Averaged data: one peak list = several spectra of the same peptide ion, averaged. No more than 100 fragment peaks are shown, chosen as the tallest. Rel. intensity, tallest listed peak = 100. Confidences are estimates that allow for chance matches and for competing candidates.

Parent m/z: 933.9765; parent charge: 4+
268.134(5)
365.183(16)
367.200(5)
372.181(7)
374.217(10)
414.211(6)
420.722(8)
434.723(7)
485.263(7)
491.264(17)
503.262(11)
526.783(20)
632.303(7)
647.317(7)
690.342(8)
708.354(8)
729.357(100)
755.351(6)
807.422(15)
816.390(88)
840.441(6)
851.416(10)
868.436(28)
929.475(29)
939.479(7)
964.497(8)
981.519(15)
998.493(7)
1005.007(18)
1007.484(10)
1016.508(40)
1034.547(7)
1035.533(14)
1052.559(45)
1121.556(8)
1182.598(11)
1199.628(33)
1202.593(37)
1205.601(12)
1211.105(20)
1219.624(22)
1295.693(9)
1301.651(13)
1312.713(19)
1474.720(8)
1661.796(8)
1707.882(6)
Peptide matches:
1) QVFHGEGILAFLPLSDPHLC[Carbamidomethyl]SIVWSLSPEEAQR, probability 99%
Mods: carbamidomethylation on C20; Intensity explained: 84%; Protein match: 2-octaprenylphenol hydroxylase (ubiI, P25535); Protein positions: 204-236; Species: Escherichia coli; Residues whose order the peaks leave open: Q1-G7, P13-D16, P17-L19, C20-I22, A31-R33
Peak assignments: 365.18 -> y6++, 374.22 -> y3+, 434.72 -> b8++, 491.26 -> b9++, 503.26 -> y4+, 526.78 -> b10++, 632.30 -> y5+, 647.32 -> internal PLSDPH, 708.35 -> internal PHLC[Carbamidomethyl]SI, 729.36 -> y6+, 755.35 -> b7+, 816.39 -> y7+, 840.44 -> a8+, 851.42 -> b8-NH3+, 868.44 -> b8+, 929.48 -> y8+, 964.50 -> b9-NH3+, 981.52 -> b9+, 998.49 -> y9-H2O+, 1005.01 -> y17++, 1016.51 -> y9+, 1034.55 -> b28+++, 1035.53 -> b10-NH3+, 1052.56 -> b10+, 1182.60 -> b11-NH3+, 1199.63 -> b11+, 1202.59 -> y10+, 1211.11 -> y21++, 1295.69 -> b12-NH3+, 1301.65 -> y11+, 1312.71 -> b12+, 1661.80 -> y14+, 1707.88 -> b16-NH3+

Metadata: Taxon: Escherichia coli. Fragment ions were generated by HCD.